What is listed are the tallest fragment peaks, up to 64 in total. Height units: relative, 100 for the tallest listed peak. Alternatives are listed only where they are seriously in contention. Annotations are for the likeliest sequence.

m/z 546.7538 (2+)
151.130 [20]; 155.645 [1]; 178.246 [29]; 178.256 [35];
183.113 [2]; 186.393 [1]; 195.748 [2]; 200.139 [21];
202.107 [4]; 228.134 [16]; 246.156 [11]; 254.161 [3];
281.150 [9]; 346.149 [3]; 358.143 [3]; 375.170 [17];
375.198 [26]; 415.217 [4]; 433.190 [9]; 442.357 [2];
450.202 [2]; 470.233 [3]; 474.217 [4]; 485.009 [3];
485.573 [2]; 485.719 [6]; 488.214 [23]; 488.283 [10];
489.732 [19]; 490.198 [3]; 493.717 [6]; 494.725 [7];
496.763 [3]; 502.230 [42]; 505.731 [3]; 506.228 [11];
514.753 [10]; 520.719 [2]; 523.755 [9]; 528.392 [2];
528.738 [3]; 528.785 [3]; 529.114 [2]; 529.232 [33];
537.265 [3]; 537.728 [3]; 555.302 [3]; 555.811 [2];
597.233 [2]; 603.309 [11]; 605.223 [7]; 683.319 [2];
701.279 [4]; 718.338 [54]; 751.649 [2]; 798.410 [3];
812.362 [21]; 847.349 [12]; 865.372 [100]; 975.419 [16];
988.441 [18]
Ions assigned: a2 200.139, b2 228.134, y2 246.156, b3-NH3 358.143, b3 375.170, y3 375.198, y7(2+) 433.190, y4 488.283, y8(2+) 489.732, b4 490.198, b8-NH3(2+) 493.717, b8(2+) 502.230, precursor-CH4SO(2+) 514.753, y5 603.309, b5 605.223, b6-NH3 701.279, y6 718.338, b7 847.349, y7 865.372
Proposed peptide: NLM(ox)DDIERA
Confidence: firm, 99%
Formula: C43H73N13O18S | Precursor error: +1.2 ppm | Matched intensity: 55% | Cleavages seen: 8 of 8 | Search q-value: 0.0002 | Organism: Homo sapiens | Precursor neutral mass: 1091.493 Da | Residues the ladder does not order: none

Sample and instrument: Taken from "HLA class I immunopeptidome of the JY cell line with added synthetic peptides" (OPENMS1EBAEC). Organism of origin: Homo sapiens. Digestion protocol: none (no protease). Ion dissociation was performed by CID.